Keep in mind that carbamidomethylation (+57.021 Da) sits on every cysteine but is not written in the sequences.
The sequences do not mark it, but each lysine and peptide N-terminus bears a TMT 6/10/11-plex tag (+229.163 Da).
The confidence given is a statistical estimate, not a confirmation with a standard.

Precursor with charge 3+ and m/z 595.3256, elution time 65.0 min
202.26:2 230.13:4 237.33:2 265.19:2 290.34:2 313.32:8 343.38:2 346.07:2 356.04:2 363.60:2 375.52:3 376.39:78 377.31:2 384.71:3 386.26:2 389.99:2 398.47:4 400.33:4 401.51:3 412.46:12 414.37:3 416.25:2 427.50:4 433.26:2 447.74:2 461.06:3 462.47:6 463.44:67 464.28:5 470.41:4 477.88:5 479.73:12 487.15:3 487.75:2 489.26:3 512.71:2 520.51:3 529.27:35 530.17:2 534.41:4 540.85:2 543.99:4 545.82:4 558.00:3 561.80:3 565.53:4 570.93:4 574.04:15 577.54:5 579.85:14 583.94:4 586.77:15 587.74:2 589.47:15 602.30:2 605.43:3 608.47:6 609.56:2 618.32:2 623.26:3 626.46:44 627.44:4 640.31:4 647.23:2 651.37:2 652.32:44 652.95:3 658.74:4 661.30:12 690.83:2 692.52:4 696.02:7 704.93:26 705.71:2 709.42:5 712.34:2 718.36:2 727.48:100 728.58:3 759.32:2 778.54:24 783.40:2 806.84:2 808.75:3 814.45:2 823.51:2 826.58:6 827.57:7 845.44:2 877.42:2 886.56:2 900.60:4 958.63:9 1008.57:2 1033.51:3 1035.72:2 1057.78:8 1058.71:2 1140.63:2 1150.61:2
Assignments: 376.39 -> y1+; 377.31 -> y1+ M+1; 400.33 -> b2+; 463.44 -> y2+; 464.28 -> y2+ M+1; 479.73 -> y6++ or b7++; 529.27 -> b8++; 579.85 -> b9++; 589.47 -> p-H2O+++; 608.47 -> y3-H2O+; 609.56 -> y3-H2O+ M+1; 626.46 -> y3+; 627.44 -> y3+ M+1; 652.32 -> b10-H2O++; 661.30 -> b10++; 704.93 -> b11++; 727.48 -> y4+; 728.58 -> y4+ M+1; 826.58 -> y5+; 827.57 -> b6+; 958.63 -> b7+; 1057.78 -> b8+; 1058.71 -> b8+ M+1
Candidate sequences:
1. AVSPENMVTYSK (prob. 0.99)
Theoretical neutral mass: 1782.9592 Da; Intensity explained: 65%; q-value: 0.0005; Source protein: OX-2 membrane glycoprotein (Cd200, O54901); Taxon: Mus musculus; Precursor neutral mass: 1782.955 Da; Order not fixed by the main ion series: A1-V2, S3-N6

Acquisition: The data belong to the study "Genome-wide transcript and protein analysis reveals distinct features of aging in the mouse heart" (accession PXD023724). Sample species: Mus musculus. Protein digestion was performed with trypsin. Instrument: Orbitrap Fusion (fragmentation by CID). Low-resolution MS/MS; allow 0.5 m/z on fragment masses.